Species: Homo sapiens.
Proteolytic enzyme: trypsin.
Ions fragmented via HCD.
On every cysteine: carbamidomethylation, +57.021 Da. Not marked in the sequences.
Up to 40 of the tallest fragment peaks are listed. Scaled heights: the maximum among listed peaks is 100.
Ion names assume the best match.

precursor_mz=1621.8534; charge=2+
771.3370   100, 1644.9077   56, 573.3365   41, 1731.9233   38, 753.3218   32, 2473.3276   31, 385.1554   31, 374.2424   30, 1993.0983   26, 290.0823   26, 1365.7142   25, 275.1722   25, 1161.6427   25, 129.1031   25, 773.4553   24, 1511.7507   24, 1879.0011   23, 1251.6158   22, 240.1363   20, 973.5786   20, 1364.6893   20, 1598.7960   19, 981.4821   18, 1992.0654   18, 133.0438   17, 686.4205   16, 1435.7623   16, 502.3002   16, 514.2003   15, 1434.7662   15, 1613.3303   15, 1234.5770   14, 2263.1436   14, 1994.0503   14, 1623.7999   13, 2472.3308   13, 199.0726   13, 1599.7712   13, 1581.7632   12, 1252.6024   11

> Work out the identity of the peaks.
- y3, 275.1722
- y4, 374.2424
- y5, 502.3002
- y6, 573.3365
- y7, 686.4205
- y8, 773.4553
- y10, 973.5786
- y12, 1161.6427
- y14, 1434.7662
- y16, 1644.9077
- y17, 1731.9233
- y18, 1879.0011
- y19, 1992.0654
- y24, 2472.3308
- b3, 385.1554
- b4, 514.2003
- b6, 771.3370
- b8, 981.4821
- b11, 1251.6158
- b12, 1364.6893
- b13, 1511.7507
- b14, 1598.7960
- y1-H2O, 129.1031
- b6-H2O, 753.3218
- b11-NH3, 1234.5770
- b14-NH3, 1581.7632
- precursor-NH3^2, 1613.3303
- internal CE, 290.0823
- immonium C(cam), 133.0438
- y14 13C, 1435.7623
- y24 13C, 2473.3276

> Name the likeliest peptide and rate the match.
[Gln->pyro-Glu]-QLCEKEPLGNVLFSPICLSTSLSLAQVGAK
Probability: 99%

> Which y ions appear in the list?
y3, y4, y5, y6, y7, y8, y10, y12, y14, y16, y17, y18, y19 and y24.

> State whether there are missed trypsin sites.
The sequence shows 1: after K5.